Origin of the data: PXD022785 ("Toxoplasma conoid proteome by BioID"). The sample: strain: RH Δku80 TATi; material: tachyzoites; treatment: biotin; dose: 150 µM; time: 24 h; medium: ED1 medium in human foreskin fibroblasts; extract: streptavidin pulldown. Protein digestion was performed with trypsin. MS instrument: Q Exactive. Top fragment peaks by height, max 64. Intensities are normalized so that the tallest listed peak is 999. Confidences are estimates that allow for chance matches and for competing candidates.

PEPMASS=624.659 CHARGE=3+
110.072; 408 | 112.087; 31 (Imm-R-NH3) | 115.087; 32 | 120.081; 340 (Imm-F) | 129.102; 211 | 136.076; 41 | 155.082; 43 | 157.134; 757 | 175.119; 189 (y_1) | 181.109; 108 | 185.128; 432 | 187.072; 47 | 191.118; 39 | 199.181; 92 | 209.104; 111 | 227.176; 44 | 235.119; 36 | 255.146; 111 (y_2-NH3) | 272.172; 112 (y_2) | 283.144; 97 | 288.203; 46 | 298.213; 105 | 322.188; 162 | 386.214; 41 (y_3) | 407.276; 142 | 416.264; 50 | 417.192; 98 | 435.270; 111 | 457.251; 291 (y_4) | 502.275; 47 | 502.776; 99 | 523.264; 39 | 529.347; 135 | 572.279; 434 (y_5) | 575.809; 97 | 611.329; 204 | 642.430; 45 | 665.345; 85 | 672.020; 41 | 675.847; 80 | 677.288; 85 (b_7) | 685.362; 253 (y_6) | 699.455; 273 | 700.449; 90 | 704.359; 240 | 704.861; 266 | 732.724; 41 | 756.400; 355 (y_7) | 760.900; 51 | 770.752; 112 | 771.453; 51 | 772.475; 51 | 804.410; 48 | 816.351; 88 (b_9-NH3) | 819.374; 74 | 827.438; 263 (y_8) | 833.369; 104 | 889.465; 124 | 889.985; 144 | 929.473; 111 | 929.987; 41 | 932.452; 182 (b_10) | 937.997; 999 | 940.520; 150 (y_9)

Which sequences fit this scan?
FGDTAANVGVLAALDANPR (very high, 99%)

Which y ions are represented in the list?
y1, y2, y3, y4, y5, y6, y7, y8 and y9.

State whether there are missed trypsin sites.
No missed sites.

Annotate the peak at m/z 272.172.
The peak at m/z 272.172 belongs to y_2, i.e. the last 2 residues (PR), charge 1+.

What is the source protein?
Mitochondrial carrier domain-containing protein (BN1205_039580, B6KP76), residues 109 to 127.